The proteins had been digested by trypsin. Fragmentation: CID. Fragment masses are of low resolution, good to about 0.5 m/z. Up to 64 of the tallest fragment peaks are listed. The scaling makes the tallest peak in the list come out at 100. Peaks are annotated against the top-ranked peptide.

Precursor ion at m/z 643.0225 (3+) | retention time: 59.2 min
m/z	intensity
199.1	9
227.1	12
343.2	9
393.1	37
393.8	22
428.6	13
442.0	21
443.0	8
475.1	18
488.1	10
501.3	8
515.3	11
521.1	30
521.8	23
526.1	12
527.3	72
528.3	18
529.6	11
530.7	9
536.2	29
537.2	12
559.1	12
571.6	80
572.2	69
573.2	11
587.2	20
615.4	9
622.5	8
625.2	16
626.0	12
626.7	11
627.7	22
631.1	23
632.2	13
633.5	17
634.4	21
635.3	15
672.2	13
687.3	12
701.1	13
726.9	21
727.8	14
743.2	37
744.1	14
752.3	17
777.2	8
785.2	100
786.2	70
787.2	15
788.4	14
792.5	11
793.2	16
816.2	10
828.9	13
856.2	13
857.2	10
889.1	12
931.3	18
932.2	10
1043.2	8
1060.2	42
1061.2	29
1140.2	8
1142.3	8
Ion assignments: y4 = 475.1; y7 +PNV = 785.2; y7²⁺ = 393.1; y8 +A = 856.2; y8²⁺ = 428.6; y15²⁺ = 743.2; y16²⁺ +V = 793.2; b4 = 343.2; b5 +V = 442.0; b8 +GSD = 701.1; b11²⁺ +IVS = 501.3; b12²⁺ +A = 536.2; b13 +A = 1142.3; b13²⁺ = 571.6; b16²⁺ +PNV = 726.9; b12-H2O²⁺ = 527.3; b5 M+1 = 443.0
Interpretation: ASLAVGSDIVSAAPNVSLQK (prob. 0.85); or none of these (prob. 0.15)
Elemental formula: C83H143N23O29
Calculated mass: 1926.0422 Da
Intensity explained: 38%
Bonds covered: 7 of 19
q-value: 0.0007
Termini: one end was not made by the enzyme